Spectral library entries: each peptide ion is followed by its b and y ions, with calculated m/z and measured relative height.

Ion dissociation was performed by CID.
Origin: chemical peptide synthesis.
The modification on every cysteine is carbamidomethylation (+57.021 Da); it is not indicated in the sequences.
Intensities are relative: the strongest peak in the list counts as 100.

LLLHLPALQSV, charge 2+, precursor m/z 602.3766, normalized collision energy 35
    picco 205.1183 int. 14 (y2)
    picco 227.1754 int. 1 (b2)
    picco 295.7049 int. 1 (b5^2)
    picco 333.1768 int. 13 (y3)
    picco 340.2595 int. 1 (b3)
    picco 344.2312 int. 1 (b6^2)
    picco 436.2918 int. 3 (b8^2)
    picco 446.2609 int. 5 (y4)
    picco 477.3184 int. 4 (b4)
    picco 489.2926 int. 4 (y9^2)
    picco 500.3211 int. 52 (b9^2)
    picco 517.2980 int. 3 (y5)
    picco 543.8372 int. 100 (b10^2)
    picco 545.8346 int. 4 (y10^2)
    picco 590.4025 int. 14 (b5)
    picco 614.3508 int. 10 (y6)
    picco 687.4552 int. 1 (b6)
    picco 727.4349 int. 1 (y7)
    picco 758.4923 int. 11 (b7)
    picco 864.4938 int. 1 (y8)
    picco 871.5764 int. 30 (b8)
    picco 977.5778 int. 3 (y9)
    picco 999.6349 int. 40 (b9)
    picco 1086.6670 int. 3 (b10)
    picco 1090.6619 int. 1 (y10)

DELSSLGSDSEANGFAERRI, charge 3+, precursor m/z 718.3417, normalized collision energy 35
    picco 222.6557 int. 1 (y3^2)
    picco 245.0768 int. 8 (b2)
    picco 287.1770 int. 1 (y4^2)
    picco 288.2030 int. 1 (y2)
    picco 322.6956 int. 1 (y5^2)
    picco 358.1609 int. 6 (b3)
    picco 396.2298 int. 1 (y6^2)
    picco 424.7405 int. 1 (y7^2)
    picco 444.3041 int. 1 (y3)
    picco 445.1929 int. 4 (b4)
    picco 517.2805 int. 1 (y9^2)
    picco 532.2249 int. 1 (b5)
    picco 573.3467 int. 1 (y4)
    picco 625.3178 int. 9 (y11^2)
    picco 644.3839 int. 2 (y5)
    picco 645.3090 int. 10 (b6)
    picco 682.8313 int. 5 (y12^2)
    picco 702.3304 int. 4 (b7)
    picco 726.3473 int. 6 (y13^2)
    picco 754.8580 int. 100 (y14^2)
    picco 789.3625 int. 1 (b8)
    picco 791.4523 int. 1 (y6)
    picco 811.4001 int. 26 (y15^2)
    picco 848.4737 int. 1 (y7)
    picco 854.9161 int. 35 (y16^2)
    picco 898.4321 int. 67 (y17^2)
    picco 904.3894 int. 2 (b9)
    picco 933.4110 int. 1 (b18^2)
    picco 954.9741 int. 37 (y18^2)
    picco 962.5167 int. 1 (y8)
    picco 991.4214 int. 1 (b10)
    picco 1011.4616 int. 2 (b19^2)
    picco 1019.4954 int. 1 (y19^2)
    picco 1033.5537 int. 1 (y9)
    picco 1120.4641 int. 1 (b11)
    picco 1162.5963 int. 1 (y10)
    picco 1191.5012 int. 1 (b12)
    picco 1249.6284 int. 1 (y11)
    picco 1305.5441 int. 1 (b13)
    picco 1362.5656 int. 1 (b14)
    picco 1364.6553 int. 1 (y12)
    picco 1509.6340 int. 1 (b15)

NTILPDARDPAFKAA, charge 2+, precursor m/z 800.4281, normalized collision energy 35
    picco 216.0979 int. 1 (b2)
    picco 289.1870 int. 4 (y3)
    picco 329.1819 int. 20 (b3)
    picco 360.1898 int. 1 (y7^2)
    picco 436.2554 int. 5 (y4)
    picco 438.2403 int. 1 (y8^2)
    picco 441.2456 int. 1 (b8^2)
    picco 442.2660 int. 10 (b4)
    picco 473.7589 int. 2 (y9^2)
    picco 507.2926 int. 1 (y5)
    picco 531.2723 int. 1 (y10^2)
    picco 539.3188 int. 1 (b5)
    picco 547.2855 int. 1 (b10^2)
    picco 579.7988 int. 11 (y11^2)
    picco 582.8040 int. 2 (b11^2)
    picco 604.3453 int. 54 (y6)
    picco 636.3408 int. 12 (y12^2)
    picco 654.3457 int. 2 (b6)
    picco 656.3383 int. 4 (b12^2)
    picco 692.8828 int. 7 (y13^2)
    picco 719.3723 int. 2 (y7)
    picco 720.3857 int. 9 (b13^2)
    picco 725.3828 int. 1 (b7)
    picco 743.4066 int. 3 (y14^2)
    picco 755.9042 int. 70 (b14^2)
    picco 875.4734 int. 3 (y8)
    picco 881.4839 int. 4 (b8)
    picco 946.5105 int. 29 (y9)
    picco 996.5109 int. 100 (b9)
    picco 1061.5375 int. 3 (y10)
    picco 1093.5636 int. 1 (b10)
    picco 1158.5902 int. 75 (y11)
    picco 1164.6007 int. 11 (b11)
    picco 1271.6743 int. 15 (y12)
    picco 1311.6692 int. 25 (b12)
    picco 1384.7583 int. 3 (y13)
    picco 1439.7642 int. 1 (b13)

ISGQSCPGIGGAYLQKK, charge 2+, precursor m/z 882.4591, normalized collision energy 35
    picco 258.1448 int. 1 (b3)
    picco 275.2078 int. 4 (y2)
    picco 386.2034 int. 6 (b4)
    picco 403.2664 int. 3 (y3)
    picco 473.2354 int. 2 (b5)
    picco 489.2926 int. 1 (y9^2)
    picco 516.3504 int. 9 (y4)
    picco 566.3297 int. 5 (y11^2)
    picco 633.2661 int. 7 (b6)
    picco 646.3450 int. 6 (y12^2)
    picco 679.4138 int. 11 (y5)
    picco 730.3188 int. 3 (b7)
    picco 750.4509 int. 5 (y6)
    picco 782.4011 int. 38 (y15^2)
    picco 787.3403 int. 6 (b8)
    picco 807.4723 int. 14 (y7)
    picco 809.4063 int. 5 (b16^2)
    picco 825.9171 int. 25 (y16^2)
    picco 864.4938 int. 76 (y8)
    picco 900.4244 int. 8 (b9)
    picco 957.4459 int. 2 (b10)
    picco 977.5778 int. 4 (y9)
    picco 1014.4673 int. 2 (b11)
    picco 1034.5994 int. 7 (y10)
    picco 1085.5044 int. 4 (b12)
    picco 1131.6521 int. 100 (y11)
    picco 1248.5677 int. 5 (b13)
    picco 1291.6827 int. 18 (y12)
    picco 1361.6519 int. 5 (b14)
    picco 1378.7147 int. 14 (y13)
    picco 1489.7104 int. 5 (b15)
    picco 1506.7733 int. 1 (y14)
    picco 1563.7948 int. 1 (y15)
    picco 1617.8053 int. 1 (b16)
    picco 1650.8268 int. 1 (y16)

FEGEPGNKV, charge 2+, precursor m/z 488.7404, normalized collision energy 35
    picco 209.1264 int. 1 (y4^2)
    picco 246.1812 int. 3 (y2)
    picco 257.6528 int. 1 (y5^2)
    picco 277.1183 int. 54 (b2)
    picco 322.1741 int. 1 (y6^2)
    picco 334.1397 int. 6 (b3)
    picco 350.6848 int. 1 (y7^2)
    picco 360.2242 int. 1 (y3)
    picco 415.2061 int. 2 (y8^2)
    picco 417.2456 int. 4 (y4)
    picco 430.2009 int. 5 (b8^2)
    picco 463.1823 int. 60 (b4)
    picco 514.2984 int. 100 (y5)
    picco 560.2351 int. 1 (b5)
    picco 617.2566 int. 1 (b6)
    picco 643.3409 int. 3 (y6)
    picco 700.3624 int. 98 (y7)
    picco 731.2995 int. 6 (b7)
    picco 829.4050 int. 5 (y8)
    picco 859.3945 int. 4 (b8)

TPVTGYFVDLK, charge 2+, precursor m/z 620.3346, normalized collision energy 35
    picco 199.1077 int. 7 (b2)
    picco 260.1969 int. 42 (y2)
    picco 298.1761 int. 25 (b3)
    picco 311.1840 int. 1 (y5^2)
    picco 375.2238 int. 13 (y3)
    picco 399.2238 int. 17 (b4)
    picco 421.2263 int. 1 (y7^2)
    picco 456.2453 int. 5 (b5)
    picco 471.7502 int. 1 (y8^2)
    picco 474.2922 int. 7 (y4)
    picco 521.2844 int. 10 (y9^2)
    picco 569.8108 int. 53 (y10^2)
    picco 766.3770 int. 6 (b7)
    picco 784.4240 int. 17 (y6)
    picco 841.4454 int. 83 (y7)
    picco 865.4454 int. 7 (b8)
    picco 942.4931 int. 100 (y8)
    picco 980.4724 int. 59 (b9)
    picco 1041.5615 int. 42 (y9)
    picco 1093.5564 int. 5 (b10)
    picco 1138.6143 int. 2 (y10)

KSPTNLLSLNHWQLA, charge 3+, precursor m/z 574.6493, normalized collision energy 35
    picco 203.1390 int. 6 (y2)
    picco 216.1343 int. 1 (b2)
    picco 313.1870 int. 1 (b3)
    picco 321.1845 int. 1 (b6^2)
    picco 331.1976 int. 1 (y3)
    picco 377.7265 int. 2 (b7^2)
    picco 384.6930 int. 1 (y6^2)
    picco 414.2347 int. 1 (b4)
    picco 421.2425 int. 1 (b8^2)
    picco 441.2350 int. 1 (y7^2)
    picco 477.7846 int. 1 (b9^2)
    picco 484.7511 int. 1 (y8^2)
    picco 517.2769 int. 1 (y4)
    picco 528.2776 int. 1 (b5)
    picco 534.8060 int. 1 (b10^2)
    picco 541.2931 int. 1 (y9^2)
    picco 597.8351 int. 1 (y10^2)
    picco 603.3355 int. 2 (b11^2)
    picco 641.3617 int. 2 (b6)
    picco 654.3358 int. 1 (y5)
    picco 696.3751 int. 7 (b12^2)
    picco 705.3804 int. 1 (y12^2)
    picco 753.9068 int. 1 (y13^2)
    picco 754.4457 int. 1 (b7)
    picco 760.4044 int. 100 (b13^2)
    picco 768.3787 int. 1 (y6)
    picco 797.4229 int. 1 (y14^2)
    picco 816.9465 int. 33 (b14^2)
    picco 841.4778 int. 1 (b8)
    picco 881.4628 int. 1 (y7)
    picco 968.4948 int. 1 (y8)
    picco 1068.6047 int. 1 (b10)
    picco 1081.5789 int. 1 (y9)

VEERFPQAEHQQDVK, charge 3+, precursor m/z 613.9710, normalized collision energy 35
    picco 229.1183 int. 1 (b2)
    picco 245.1370 int. 1 (y4^2)
    picco 246.1812 int. 12 (y2)
    picco 309.1663 int. 1 (y5^2)
    picco 331.1689 int. 1 (b5^2)
    picco 358.1609 int. 1 (b3)
    picco 361.2082 int. 1 (y3)
    picco 377.6957 int. 2 (y6^2)
    picco 442.2170 int. 1 (y7^2)
    picco 443.7245 int. 1 (b7^2)
    picco 477.7356 int. 1 (y8^2)
    picco 479.2431 int. 1 (b8^2)
    picco 489.2667 int. 1 (y4)
    picco 514.2620 int. 1 (b4)
    picco 543.7643 int. 1 (b9^2)
    picco 590.2913 int. 1 (y10^2)
    picco 617.3253 int. 1 (y5)
    picco 661.3304 int. 1 (b5)
    picco 663.8255 int. 1 (y11^2)
    picco 676.3231 int. 2 (b11^2)
    picco 740.3524 int. 2 (b12^2)
    picco 741.8760 int. 1 (y12^2)
    picco 754.3842 int. 2 (y6)
    picco 758.3832 int. 1 (b6)
    picco 797.8658 int. 100 (b13^2)
    picco 806.3973 int. 5 (y13^2)
    picco 847.4001 int. 9 (b14^2)
    picco 870.9186 int. 2 (y14^2)
    picco 883.4268 int. 1 (y7)
    picco 886.4418 int. 1 (b7)
    picco 954.4639 int. 1 (y8)
    picco 957.4789 int. 1 (b8)
    picco 1082.5225 int. 1 (y9)
    picco 1086.5215 int. 2 (b9)
    picco 1223.5803 int. 1 (b10)
    picco 1351.6389 int. 1 (b11)

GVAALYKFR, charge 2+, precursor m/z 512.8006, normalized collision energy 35
    picco 157.0972 int. 5 (b2)
    picco 175.1190 int. 3 (y1)
    picco 228.1343 int. 16 (b3)
    picco 299.1714 int. 14 (b4)
    picco 307.1765 int. 2 (y4^2)
    picco 322.1874 int. 17 (y2)
    picco 352.2105 int. 1 (b7^2)
    picco 363.7185 int. 10 (y5^2)
    picco 399.2371 int. 33 (y6^2)
    picco 412.2554 int. 11 (b5)
    picco 425.7447 int. 1 (b8^2)
    picco 434.7556 int. 100 (y7^2)
    picco 450.2823 int. 23 (y3)
    picco 484.2898 int. 6 (y8^2)
    picco 575.3188 int. 6 (b6)
    picco 613.3456 int. 68 (y4)
    picco 703.4138 int. 1 (b7)
    picco 726.4297 int. 40 (y5)
    picco 797.4669 int. 18 (y6)
    picco 850.4822 int. 4 (b8)
    picco 868.5040 int. 24 (y7)

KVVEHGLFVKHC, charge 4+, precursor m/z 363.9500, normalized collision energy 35
    picco 164.1232 int. 1 (b3^2)
    picco 179.0485 int. 37 (y1)
    picco 222.6048 int. 1 (y3^2)
    picco 228.1707 int. 1 (b2)
    picco 272.1390 int. 2 (y4^2)
    picco 287.4864 int. 1 (y7^3)
    picco 297.1739 int. 4 (b5^2)
    picco 304.1764 int. 1 (b8^3)
    picco 316.1074 int. 7 (y2)
    picco 325.6847 int. 1 (b6^2)
    picco 327.2391 int. 1 (b3)
    picco 333.1727 int. 20 (y8^3)
    picco 337.1992 int. 8 (b9^3)
    picco 345.6732 int. 7 (y5^2)
    picco 376.1869 int. 1 (y9^3)
    picco 379.8975 int. 1 (b10^3)
    picco 382.2267 int. 1 (b7^2)
    picco 402.2153 int. 3 (y6^2)
    picco 409.2097 int. 45 (y10^3)
    picco 430.7260 int. 46 (y7^2)
    picco 442.2325 int. 100 (y11^3)
    picco 444.2024 int. 10 (y3)
    picco 455.7609 int. 4 (b8^2)
    picco 456.2816 int. 3 (b4)
    picco 499.2555 int. 16 (y8^2)
    picco 505.2951 int. 2 (b9^2)
    picco 543.2708 int. 4 (y4)
    picco 563.7767 int. 23 (y9^2)
    picco 569.3426 int. 2 (b10^2)
    picco 593.3406 int. 1 (b5)
    picco 613.3110 int. 10 (y10^2)
    picco 650.3621 int. 1 (b6)
    picco 690.3392 int. 3 (y5)
    picco 763.4461 int. 1 (b7)
    picco 803.4233 int. 1 (y6)
    picco 860.4447 int. 1 (y7)
    picco 910.5145 int. 1 (b8)
    picco 1009.5829 int. 1 (b9)

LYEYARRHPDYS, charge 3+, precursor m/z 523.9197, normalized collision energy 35
    picco 269.1132 int. 2 (y2)
    picco 277.1547 int. 5 (b2)
    picco 309.6295 int. 1 (y5^2)
    picco 384.1401 int. 1 (y3)
    picco 398.7030 int. 1 (b6^2)
    picco 406.1973 int. 1 (b3)
    picco 465.7307 int. 1 (y7^2)
    picco 476.7536 int. 1 (b7^2)
    picco 481.1929 int. 3 (y4)
    picco 501.2492 int. 1 (y8^2)
    picco 545.2831 int. 5 (b8^2)
    picco 569.2606 int. 1 (b4)
    picco 582.7809 int. 6 (y9^2)
    picco 593.8094 int. 1 (b9^2)
    picco 618.2518 int. 1 (y5)
    picco 647.3022 int. 100 (y10^2)
    picco 651.3229 int. 13 (b10^2)
    picco 728.8339 int. 22 (y11^2)
    picco 732.8546 int. 12 (b11^2)
    picco 774.3529 int. 1 (y6)
    picco 796.3988 int. 1 (b6)
    picco 952.4999 int. 1 (b7)

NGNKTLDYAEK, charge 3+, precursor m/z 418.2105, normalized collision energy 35
    picco 147.1128 int. 3 (y1)
    picco 172.0717 int. 6 (b2)
    picco 174.0999 int. 1 (y3^2)
    picco 255.6316 int. 14 (y4^2)
    picco 258.1323 int. 7 (b5^2)
    picco 276.1554 int. 9 (y2)
    picco 286.1146 int. 2 (b3)
    picco 313.1450 int. 14 (y5^2)
    picco 314.6743 int. 7 (b6^2)
    picco 347.1925 int. 30 (y3)
    picco 369.6871 int. 10 (y6^2)
    picco 372.1878 int. 20 (b7^2)
    picco 414.2096 int. 1 (b4)
    picco 420.2109 int. 1 (y7^2)
    picco 453.7194 int. 6 (b8^2)
    picco 484.2584 int. 12 (y8^2)
    picco 510.2558 int. 44 (y4)
    picco 515.2573 int. 11 (b5)
    picco 541.2798 int. 53 (y9^2)
    picco 553.7593 int. 6 (b10^2)
    picco 569.7906 int. 100 (y10^2)
    picco 625.2828 int. 57 (y5)
    picco 628.3413 int. 6 (b6)
    picco 738.3668 int. 7 (y6)
    picco 743.3682 int. 4 (b7)
    picco 839.4146 int. 3 (y7)
    picco 906.4316 int. 1 (b8)
    picco 977.4687 int. 1 (b9)